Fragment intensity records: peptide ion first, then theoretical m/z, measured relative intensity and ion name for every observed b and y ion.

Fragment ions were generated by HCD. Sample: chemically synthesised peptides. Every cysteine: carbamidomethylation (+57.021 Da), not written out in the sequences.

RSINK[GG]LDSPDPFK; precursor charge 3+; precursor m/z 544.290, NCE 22
147.113, 80 [y1+] / 244.140, 10 [b2+] / 294.181, 20 [y2+] /
302.160, 30 [y5++] / 345.676, 20 [y6++] / 357.206, 250 [b5++] /
391.234, 609 [y3+] / 413.748, 539 [b6++] / 459.732, 20 [y8++] /
471.267, 589 [b4+] / 514.778, 240 [b8++] / 563.304, 20 [b9++] /
580.801, 70 [y9++] / 603.314, 270 [y5+] / 620.818, 739 [b10++] /
637.822, 20 [y10++] / 669.344, 30 [b11++] / 690.346, 400 [y6+] /
713.405, 90 [b5+] / 742.878, 130 [b12++] / 805.373, 999 [y7+] /
826.489, 30 [b6+] / 918.457, 170 [y8+] / 941.516, 30 [b7+] /
1028.548, 20 [b8+]

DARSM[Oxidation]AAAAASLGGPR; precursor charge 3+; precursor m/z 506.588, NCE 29
175.119, 30 [y1+] / 187.071, 10 [b2+] / 250.153, 40 [y5++] /
272.172, 20 [y2+] / 289.124, 70 [b5++] / 293.669, 30 [y6++] /
324.642, 200 [b6++] / 329.193, 170 [y3+] / 360.161, 350 [b7++] /
364.706, 10 [y8++] / 386.215, 999 [y4+] / 395.679, 480 [b8++] /
431.198, 370 [b9++] / 466.716, 90 [b10++] / 499.299, 270 [y5+] /
510.232, 50 [b11++] / 577.240, 60 [b5+] / 586.331, 549 [y6+] /
648.277, 250 [b6+] / 657.368, 390 [y7+] / 719.314, 190 [b7+] /
728.405, 240 [y8+] / 790.351, 290 [b8+] / 799.442, 220 [y9+] /
861.388, 150 [b9+] / 870.479, 10 [y10+] / 932.425, 50 [b10+] /
1019.457, 50 [b11+]

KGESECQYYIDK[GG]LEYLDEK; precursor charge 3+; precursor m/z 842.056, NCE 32
147.113, 240 [y1+] / 186.124, 30 [b2+] / 276.155, 529 [y2+] /
315.166, 80 [b3+] / 346.139, 40 [b6++] / 391.182, 470 [y3+] /
402.198, 40 [b4+] / 410.169, 60 [b7++] / 491.700, 80 [b8++] /
504.266, 310 [y4+] / 531.241, 260 [b5+] / 576.301, 40 [y8++] /
633.814, 80 [y9++] / 667.330, 629 [y5+] / 690.356, 30 [y10++] /
691.272, 230 [b6+] / 796.372, 609 [y6+] / 808.357, 40 [b12++] /
819.330, 779 [b7+] / 909.456, 629 [y7+] / 982.393, 999 [b8+] /
1145.457, 609 [b9+] / 1151.594, 210 [y8+] / 1258.541, 300 [b10+] /
1266.621, 500 [y9+] / 1373.568, 250 [b11+] / 1379.705, 230 [y10+] /
1542.769, 80 [y11+]